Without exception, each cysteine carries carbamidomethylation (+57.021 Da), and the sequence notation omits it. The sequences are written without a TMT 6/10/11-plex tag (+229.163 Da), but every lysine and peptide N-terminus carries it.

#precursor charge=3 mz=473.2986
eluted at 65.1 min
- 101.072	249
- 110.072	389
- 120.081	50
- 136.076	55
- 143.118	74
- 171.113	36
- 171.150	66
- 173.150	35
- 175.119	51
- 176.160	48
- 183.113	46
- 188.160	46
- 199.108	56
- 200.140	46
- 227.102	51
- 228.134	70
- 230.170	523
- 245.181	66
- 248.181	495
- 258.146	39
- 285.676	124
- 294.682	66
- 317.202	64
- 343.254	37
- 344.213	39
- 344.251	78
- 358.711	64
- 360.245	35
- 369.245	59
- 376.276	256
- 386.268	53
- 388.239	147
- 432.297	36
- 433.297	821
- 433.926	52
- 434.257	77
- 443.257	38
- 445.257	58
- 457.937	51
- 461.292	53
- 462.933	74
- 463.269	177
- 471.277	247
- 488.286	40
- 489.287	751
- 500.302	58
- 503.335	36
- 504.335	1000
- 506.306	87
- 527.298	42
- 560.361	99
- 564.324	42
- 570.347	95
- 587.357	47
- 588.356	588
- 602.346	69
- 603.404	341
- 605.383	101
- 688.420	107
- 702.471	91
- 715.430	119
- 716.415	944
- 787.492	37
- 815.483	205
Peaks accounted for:
- y(3), 504.335
- b(5), 716.415
- y(2), 433.297
- b(3), 489.287
- b(4), 588.356
- tag ion, 230.170
- y(4), 603.404
- y(1), 376.276
- imm(Q), 101.072
- b(3)-18, 471.277
- b(6), 815.483
- b(2), 388.239
- a(5), 688.420
- a(4), 560.361
- b(4)-18, 570.347
- y(5), 702.471
- int VA-28, 143.118
- int VQ, 228.134
- b(1), 317.202
- a(3), 461.292
- int VQ-28, 200.140
- a(6), 787.492
- int VA, 171.113
- a(2), 360.245
Interpretation: SATVQVVAGK
Certainty: confident
Modified residues: only the fixed ones
Molecular formula: C57[13C]8H114N14[15N]2O18
Monoisotopic mass: 1416.8706 Da
Mass error: +2.4 ppm
Share of listed intensity explained: 68%
Bonds covered: 9 of 9
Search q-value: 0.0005
From protein: Cystatin kininogen-type domain-containing protein (KNG1, A0ABI7ZEX4)
Taxon: Felis catus
Measured neutral mass: 1416.874 Da
Residues the ladder does not order: none

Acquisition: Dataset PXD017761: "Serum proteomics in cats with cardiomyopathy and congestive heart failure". Biological source: Felis catus. Conditions of this sample: material: serum. Digest: trypsin. Note that the instrument was Q Exactive.